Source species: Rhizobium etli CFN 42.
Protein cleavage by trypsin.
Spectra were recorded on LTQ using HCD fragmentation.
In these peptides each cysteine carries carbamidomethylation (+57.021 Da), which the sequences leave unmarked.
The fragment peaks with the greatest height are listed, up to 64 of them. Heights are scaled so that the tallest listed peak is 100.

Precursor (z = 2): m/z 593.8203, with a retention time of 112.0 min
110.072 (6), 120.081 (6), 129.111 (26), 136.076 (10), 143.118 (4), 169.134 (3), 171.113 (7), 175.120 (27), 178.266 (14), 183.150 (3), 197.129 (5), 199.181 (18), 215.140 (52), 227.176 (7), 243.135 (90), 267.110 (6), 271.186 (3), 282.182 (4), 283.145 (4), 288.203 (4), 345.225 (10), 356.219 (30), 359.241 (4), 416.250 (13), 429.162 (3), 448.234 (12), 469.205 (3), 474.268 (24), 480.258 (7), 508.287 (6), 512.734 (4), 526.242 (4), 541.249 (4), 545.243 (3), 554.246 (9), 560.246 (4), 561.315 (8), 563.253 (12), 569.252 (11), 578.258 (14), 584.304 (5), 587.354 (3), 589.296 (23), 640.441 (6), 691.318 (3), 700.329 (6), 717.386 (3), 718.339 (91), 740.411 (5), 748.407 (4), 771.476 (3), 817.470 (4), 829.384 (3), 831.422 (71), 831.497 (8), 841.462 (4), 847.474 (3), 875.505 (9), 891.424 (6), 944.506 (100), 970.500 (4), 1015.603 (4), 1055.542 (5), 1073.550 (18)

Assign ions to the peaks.
m/z 944.506: y8+
m/z 718.339: y6+
m/z 243.135: b2+
m/z 831.422: y7+
m/z 215.140: a2+
m/z 356.219: b3+
m/z 175.120: y1+
m/z 474.268: y4+
m/z 589.296: y5+
m/z 199.181: int. LI-CO
m/z 1073.550: y9+
m/z 345.225: y3+
m/z 171.113: int. GL
m/z 227.176: int. LI
m/z 700.329: y6-H2O+
m/z 1055.542: y9-H2O+
m/z 288.203: y2+
m/z 143.118: int. GL-CO

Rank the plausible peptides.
{"LELIEDEGLR": "99%"}

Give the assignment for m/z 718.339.
At m/z 718.339: y6+, corresponding to the last 6 residues (EDEGLR), charge 1+.

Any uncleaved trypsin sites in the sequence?
None present.